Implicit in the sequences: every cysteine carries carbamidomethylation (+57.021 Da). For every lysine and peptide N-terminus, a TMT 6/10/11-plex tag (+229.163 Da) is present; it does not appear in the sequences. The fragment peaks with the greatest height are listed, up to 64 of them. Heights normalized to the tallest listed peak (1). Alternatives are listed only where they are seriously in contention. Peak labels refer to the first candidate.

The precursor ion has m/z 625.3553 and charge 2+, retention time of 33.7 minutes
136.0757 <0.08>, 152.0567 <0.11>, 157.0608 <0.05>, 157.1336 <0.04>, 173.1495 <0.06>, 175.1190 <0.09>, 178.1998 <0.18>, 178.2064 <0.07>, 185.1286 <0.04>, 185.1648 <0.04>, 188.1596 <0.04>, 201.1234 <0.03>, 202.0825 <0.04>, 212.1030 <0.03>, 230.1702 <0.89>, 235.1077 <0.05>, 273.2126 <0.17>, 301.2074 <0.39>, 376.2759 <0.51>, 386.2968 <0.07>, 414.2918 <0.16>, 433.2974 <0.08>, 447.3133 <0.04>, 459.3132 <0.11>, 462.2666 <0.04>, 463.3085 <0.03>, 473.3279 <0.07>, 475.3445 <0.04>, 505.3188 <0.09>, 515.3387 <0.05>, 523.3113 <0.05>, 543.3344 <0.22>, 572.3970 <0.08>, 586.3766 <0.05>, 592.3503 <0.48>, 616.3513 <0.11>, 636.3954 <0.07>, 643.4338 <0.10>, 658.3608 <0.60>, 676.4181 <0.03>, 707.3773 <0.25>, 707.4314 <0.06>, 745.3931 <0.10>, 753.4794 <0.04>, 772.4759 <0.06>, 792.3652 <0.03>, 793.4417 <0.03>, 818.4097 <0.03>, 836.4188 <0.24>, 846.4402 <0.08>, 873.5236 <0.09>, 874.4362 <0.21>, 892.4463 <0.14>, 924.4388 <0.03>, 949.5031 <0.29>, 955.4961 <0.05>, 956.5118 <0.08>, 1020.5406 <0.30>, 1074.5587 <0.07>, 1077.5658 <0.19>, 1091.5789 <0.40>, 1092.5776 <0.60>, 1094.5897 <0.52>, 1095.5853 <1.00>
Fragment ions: 376.2759 is y1+ +K; 505.3188 is y2+ +E; 592.3503 is y3+ +S; 707.3773 is y4+ +D; 836.4188 is y5+ +E; 949.5031 is y6+ +L; 301.2074 is b1+ +A; 414.2918 is b2+ +L; 543.3344 is b3+ +E; 658.3608 is b4+ +D; 745.3931 is b5+ +S; 874.4362 is b6+ +E; 818.4097 is y5-H2O+; 273.2126 is a1+; 386.2968 is a2+; 515.3387 is a3+; 846.4402 is a6+; 616.3513 is parent-H2O++; 230.1702 is tag ion
Best match: ALEDSEK
Match probability: 0.99
Calculated monoisotopic mass: 1248.6967 Da
Cleavages seen: 6 of 6
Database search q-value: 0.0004
Residues the ladder does not order: none

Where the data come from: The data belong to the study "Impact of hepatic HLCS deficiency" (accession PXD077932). The sample under study is from Mus musculus. Sample details: run type: fraction series; material: liver; genotype: Hlcs floxed; time: 24 h fasted; tmt mix: eGFP-injected control and iCre-injected Hlcs liver knockout; fraction: 19. The digesting enzyme was trypsin. Fragment spectra were generated by HCD and measured on Orbitrap Fusion Lumos.